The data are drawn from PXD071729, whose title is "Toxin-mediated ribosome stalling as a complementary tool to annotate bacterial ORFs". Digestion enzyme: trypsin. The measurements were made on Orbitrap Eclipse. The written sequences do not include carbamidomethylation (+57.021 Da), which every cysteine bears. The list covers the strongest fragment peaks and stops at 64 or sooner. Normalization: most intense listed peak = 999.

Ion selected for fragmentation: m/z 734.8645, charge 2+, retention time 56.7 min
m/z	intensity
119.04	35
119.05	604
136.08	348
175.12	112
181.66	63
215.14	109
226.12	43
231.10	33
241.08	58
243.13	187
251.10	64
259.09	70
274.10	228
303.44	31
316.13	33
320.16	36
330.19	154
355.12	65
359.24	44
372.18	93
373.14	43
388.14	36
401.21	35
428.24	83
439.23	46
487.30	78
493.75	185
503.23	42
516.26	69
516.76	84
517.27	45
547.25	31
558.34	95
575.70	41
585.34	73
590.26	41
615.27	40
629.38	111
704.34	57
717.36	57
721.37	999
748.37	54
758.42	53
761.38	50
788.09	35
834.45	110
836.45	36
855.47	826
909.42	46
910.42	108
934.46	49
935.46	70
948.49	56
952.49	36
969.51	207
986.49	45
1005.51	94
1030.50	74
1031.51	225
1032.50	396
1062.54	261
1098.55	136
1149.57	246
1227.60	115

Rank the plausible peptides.
VGYSGGNIPNATYR
Chance of being right: 0.99

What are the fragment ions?
175.12,y1+
439.23,y3+
721.37,y6+
834.45,y7+
948.49,y8+
1005.51,y9+
1062.54,y10+
1149.57,y11+
320.16,b3+
748.37,b8+
1030.50,b11+
704.34,y6-NH3+
503.23,b6-H2O+
316.13,internal SGGN
547.25,internal PNATY
136.08,imm. Y

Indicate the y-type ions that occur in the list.
y1, y3, y6, y7, y8, y9, y10 and y11.